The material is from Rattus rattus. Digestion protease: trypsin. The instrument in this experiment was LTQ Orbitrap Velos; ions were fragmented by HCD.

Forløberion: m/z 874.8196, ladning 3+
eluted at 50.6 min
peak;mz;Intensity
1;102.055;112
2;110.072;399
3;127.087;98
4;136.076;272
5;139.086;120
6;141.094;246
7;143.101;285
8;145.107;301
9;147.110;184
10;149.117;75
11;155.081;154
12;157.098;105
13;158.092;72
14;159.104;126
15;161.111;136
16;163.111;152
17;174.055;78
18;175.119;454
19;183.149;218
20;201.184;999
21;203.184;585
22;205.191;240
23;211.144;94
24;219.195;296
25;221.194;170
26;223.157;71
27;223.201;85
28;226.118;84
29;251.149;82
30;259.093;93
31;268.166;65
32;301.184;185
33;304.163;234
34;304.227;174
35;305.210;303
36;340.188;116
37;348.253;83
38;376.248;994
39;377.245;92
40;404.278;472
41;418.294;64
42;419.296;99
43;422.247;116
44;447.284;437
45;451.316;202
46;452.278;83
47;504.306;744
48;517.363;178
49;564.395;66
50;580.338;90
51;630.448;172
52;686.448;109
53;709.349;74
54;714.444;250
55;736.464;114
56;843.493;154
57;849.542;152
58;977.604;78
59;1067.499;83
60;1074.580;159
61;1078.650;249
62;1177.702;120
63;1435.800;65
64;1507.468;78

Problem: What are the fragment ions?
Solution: y1 +R at 175.119, y2 +E at 304.163, y3 +K(+304.21) at 736.464, y4 +L at 849.542, y5 +Q at 977.604, y6 +T at 1078.650, y7 +V at 1177.702, y9 +EE at 1435.800, b1 +(+304.21)-A at 376.248, b2 +A at 447.284, b3 +G at 504.306, b5 +PL at 714.444, b6 +E at 843.493, b9 +SSG at 1074.580, y1-NH3 at 158.092, a1 at 348.253, a2 at 419.296, a5 at 686.448, int AGP at 226.118, int GPL at 268.166, int PLE at 340.188, imm(E) at 102.055, intact tag at 305.210, b1 13C at 377.245

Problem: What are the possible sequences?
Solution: (+304.21)-AAGPLESSGIEEVTQLK(+304.21)ER [0.99]

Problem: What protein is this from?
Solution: Ribosome-binding protein 1 (Rrbp1, F1M853, Rattus norvegicus), residues 1377 to 1395.

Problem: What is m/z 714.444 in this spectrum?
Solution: Peak m/z 714.444 -> b5: the first 5 residues (AAGPL), charge 1+.

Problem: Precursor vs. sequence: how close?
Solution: theoretical_mz=874.8235; error=-4.4 ppm.